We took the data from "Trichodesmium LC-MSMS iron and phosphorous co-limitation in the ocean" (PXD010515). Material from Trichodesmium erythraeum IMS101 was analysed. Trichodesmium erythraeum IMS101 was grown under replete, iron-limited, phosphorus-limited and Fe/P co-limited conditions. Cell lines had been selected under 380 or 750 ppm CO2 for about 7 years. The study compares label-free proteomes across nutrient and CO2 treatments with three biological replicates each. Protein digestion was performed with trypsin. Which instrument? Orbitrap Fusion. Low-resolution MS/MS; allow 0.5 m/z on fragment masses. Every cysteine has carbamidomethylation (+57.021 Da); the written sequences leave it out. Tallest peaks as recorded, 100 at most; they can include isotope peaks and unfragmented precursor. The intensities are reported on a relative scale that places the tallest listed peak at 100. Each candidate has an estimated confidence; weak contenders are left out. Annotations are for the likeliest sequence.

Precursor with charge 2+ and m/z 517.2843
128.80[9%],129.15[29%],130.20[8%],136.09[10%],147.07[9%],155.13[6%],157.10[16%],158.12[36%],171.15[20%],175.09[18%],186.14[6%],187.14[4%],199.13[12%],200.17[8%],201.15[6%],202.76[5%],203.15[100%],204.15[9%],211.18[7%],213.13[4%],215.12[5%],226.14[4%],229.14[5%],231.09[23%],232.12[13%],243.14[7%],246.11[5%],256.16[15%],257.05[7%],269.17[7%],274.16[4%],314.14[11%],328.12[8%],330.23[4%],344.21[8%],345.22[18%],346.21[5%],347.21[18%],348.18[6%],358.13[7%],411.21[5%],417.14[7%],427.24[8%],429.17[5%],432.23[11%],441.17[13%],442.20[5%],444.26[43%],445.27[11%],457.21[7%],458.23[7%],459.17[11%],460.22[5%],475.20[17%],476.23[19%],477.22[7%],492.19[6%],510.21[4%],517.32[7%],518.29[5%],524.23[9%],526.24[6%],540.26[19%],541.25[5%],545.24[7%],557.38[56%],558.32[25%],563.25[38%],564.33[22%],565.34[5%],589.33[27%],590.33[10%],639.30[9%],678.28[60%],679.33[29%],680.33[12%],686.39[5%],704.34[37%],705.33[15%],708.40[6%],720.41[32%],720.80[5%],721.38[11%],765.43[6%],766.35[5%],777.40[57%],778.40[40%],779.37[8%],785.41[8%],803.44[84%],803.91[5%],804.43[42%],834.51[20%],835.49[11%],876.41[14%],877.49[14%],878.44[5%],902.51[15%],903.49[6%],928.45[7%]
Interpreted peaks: 147.07 -> y1; 246.11 -> y2; 347.21 -> y3; 476.23 -> y4; 589.33 -> y5; 704.34 -> y6; 803.44 -> y7; 902.51 -> y8; 231.09 -> b2; 129.15 -> y1-H2O; 229.14 -> y2-NH3; 458.23 -> y4-H2O; 686.39 -> y6-H2O; 785.41 -> y7-H2O; 213.13 -> b2-H2O; 427.24 -> b4-H2O; 540.26 -> b5-H2O; 203.15 -> a2; 417.14 -> a4; 477.22 -> y4 isotope; 541.25 -> b5-H2O isotope; 590.33 -> y5 isotope; 705.33 -> y6 isotope; 903.49 -> y8 isotope
Plausible peptides:
1. MVVDIETVK - 99%
Modified residues: none
Elemental formula: C45H80N10O15S
Mass error: +1.5 ppm
Matched intensity: 32%
Cleavages seen: 8 of 8
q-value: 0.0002
Order taken from the database: none